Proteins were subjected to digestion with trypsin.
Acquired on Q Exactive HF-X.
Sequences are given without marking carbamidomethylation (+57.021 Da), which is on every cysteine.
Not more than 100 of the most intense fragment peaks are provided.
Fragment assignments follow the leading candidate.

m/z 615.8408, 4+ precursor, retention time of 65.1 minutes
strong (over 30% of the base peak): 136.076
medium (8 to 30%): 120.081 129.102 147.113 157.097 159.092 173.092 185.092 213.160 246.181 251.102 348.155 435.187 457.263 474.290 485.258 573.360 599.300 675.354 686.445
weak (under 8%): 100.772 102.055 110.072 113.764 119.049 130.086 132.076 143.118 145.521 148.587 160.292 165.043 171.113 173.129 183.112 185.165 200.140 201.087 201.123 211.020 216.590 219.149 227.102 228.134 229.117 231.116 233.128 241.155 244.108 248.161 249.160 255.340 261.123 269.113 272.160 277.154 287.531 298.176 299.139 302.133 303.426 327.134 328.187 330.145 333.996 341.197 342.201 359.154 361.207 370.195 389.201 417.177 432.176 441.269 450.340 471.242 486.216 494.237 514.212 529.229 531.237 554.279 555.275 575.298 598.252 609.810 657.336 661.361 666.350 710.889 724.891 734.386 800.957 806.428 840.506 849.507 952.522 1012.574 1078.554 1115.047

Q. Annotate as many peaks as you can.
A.
| m/z | ion |
|---|---|
| 102.06 | imm(E) |
| 110.07 | imm(H) |
| 129.10 | y1-H2O+ |
| 130.09 | y1-NH3+ |
| 136.08 | imm(Y) |
| 143.12 | a2+ |
| 147.11 | y1+ |
| 171.11 | b2+ |
| 246.18 | y2+ |
| 272.16 | int SIA |
| 328.19 | int VLD |
| 361.21 | y3+ |
| 389.20 | b11+++ |
| 441.27 | int LVLD |
| 457.26 | y4-NH3+ |
| 474.29 | y4+ |
| 494.24 | b5+ |
| 573.36 | y5+ |
| 666.35 | b13-H2O++ |
| 675.35 | b13++ |
| 686.45 | y6+ |
| 724.89 | b14++ |
| 806.43 | b15++ |
| 849.51 | y7+ |
| 1012.57 | y8+ |
| 1078.55 | b10+ |

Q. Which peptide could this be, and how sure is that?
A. VADAHLDKVESIAVYYLVLDVK
P(correct): 99%

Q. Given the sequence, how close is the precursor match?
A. We calculate m/z 615.8401, so the error is +1.2 ppm.

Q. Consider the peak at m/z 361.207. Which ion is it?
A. The identity of the m/z 361.207 peak is y3+: the last 3 residues (DVK), charge 1+.